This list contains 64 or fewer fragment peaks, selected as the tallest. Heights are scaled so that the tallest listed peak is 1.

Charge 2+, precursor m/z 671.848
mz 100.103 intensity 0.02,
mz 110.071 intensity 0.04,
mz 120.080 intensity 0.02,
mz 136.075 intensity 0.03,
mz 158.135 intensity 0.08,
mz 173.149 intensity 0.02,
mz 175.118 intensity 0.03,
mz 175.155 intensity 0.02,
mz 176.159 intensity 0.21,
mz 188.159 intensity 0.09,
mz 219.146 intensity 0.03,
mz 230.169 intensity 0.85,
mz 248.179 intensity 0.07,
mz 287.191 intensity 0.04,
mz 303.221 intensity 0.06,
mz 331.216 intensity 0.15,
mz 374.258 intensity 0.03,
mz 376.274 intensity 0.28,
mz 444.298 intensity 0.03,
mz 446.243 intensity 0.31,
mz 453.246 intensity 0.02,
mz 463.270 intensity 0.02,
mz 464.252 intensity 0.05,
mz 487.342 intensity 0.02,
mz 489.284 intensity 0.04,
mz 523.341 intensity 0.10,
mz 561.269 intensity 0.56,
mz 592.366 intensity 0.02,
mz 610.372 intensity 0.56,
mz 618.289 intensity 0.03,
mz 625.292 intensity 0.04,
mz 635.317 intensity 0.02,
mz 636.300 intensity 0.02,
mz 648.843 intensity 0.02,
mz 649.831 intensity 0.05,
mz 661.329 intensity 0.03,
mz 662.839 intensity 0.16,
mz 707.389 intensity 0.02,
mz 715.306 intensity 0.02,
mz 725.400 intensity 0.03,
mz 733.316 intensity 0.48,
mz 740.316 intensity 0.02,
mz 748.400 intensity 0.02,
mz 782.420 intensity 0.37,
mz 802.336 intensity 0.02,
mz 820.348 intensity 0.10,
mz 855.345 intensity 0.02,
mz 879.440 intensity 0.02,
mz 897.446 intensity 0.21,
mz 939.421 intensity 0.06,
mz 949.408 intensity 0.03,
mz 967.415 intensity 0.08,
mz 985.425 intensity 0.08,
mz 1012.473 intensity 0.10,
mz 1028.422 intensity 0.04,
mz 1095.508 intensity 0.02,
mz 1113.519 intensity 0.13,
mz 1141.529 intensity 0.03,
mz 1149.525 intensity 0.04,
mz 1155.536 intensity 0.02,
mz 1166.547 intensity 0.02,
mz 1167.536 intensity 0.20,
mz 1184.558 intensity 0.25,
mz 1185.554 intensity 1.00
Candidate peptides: {"[TMT6plex]-TDDGDSFK[TMT6plex]": "secure"}
Monoisotopic mass: 1341.6818 Da; Bond coverage: 7 of 7; Organism: Nematostella vectensis; Measured neutral mass: 1341.681 Da; Residues whose order the peaks leave open: none
Peak assignments:
mz,ion
376.274,y1
523.341,y2
610.372,y3
725.400,y4
782.420,y5
897.446,y6
1012.473,y7
331.216,b1
446.243,b2
561.269,b3
618.289,b4
733.316,b5
820.348,b6
967.415,b7
592.366,y3-H2O
707.389,y4-H2O
879.440,y6-H2O
715.306,b5-H2O
802.336,b6-H2O
949.408,b7-H2O
303.221,a1
939.421,a7
662.839,parent-H2O++
120.080,imm(F)
230.169,intact tag

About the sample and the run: The sample originates from Nematostella vectensis. Experimental condition: material: decellularized mesoglea (extracellular matrix). Digestion: trypsin. Source instrument: Q Exactive.